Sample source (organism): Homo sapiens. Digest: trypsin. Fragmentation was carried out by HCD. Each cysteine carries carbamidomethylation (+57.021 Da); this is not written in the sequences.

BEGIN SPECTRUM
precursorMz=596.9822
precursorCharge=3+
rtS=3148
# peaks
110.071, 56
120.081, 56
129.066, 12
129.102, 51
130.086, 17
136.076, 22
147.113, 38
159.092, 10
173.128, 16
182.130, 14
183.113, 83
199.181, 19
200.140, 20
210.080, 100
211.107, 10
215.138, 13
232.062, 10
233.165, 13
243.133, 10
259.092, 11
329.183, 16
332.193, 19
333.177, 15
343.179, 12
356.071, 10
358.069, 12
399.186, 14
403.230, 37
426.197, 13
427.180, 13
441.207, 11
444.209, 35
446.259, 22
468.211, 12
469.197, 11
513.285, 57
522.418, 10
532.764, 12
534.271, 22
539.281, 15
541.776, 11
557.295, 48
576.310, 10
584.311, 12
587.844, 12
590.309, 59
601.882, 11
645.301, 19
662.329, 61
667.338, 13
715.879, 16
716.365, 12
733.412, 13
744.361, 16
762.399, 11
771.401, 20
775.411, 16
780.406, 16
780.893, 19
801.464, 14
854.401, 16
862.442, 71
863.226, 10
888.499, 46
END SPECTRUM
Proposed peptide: QTDVLQQLSIQMANAK isolated at M+1 (prob. 0.90)
Elemental formula: C75H130N22O26S
Calculated monoisotopic mass: 1786.9247 Da
Explained intensity: 36%
Bond coverage: 9 of 15
Residues the ladder does not order: Q1-V4, Q6-L8, N14-A15
What each peak is: 147.113 -> y1+ | 332.193 -> y3+ | 403.230 -> y4+ | 534.271 -> y5+ | 662.329 -> y6+ | 775.411 -> y7+ | 862.442 -> y8+ | 444.209 -> b4+ | 557.295 -> b5+ | 129.102 -> y1-H2O+ | 130.086 -> y1-NH3+ | 200.140 -> y2-H2O+ | 645.301 -> y6-NH3+ | 771.401 -> y14-NH3++ | 426.197 -> b4-H2O+ | 427.180 -> b4-NH3+ | 539.281 -> b5-H2O+ | 667.338 -> b6-H2O+ | 329.183 -> int(QLS)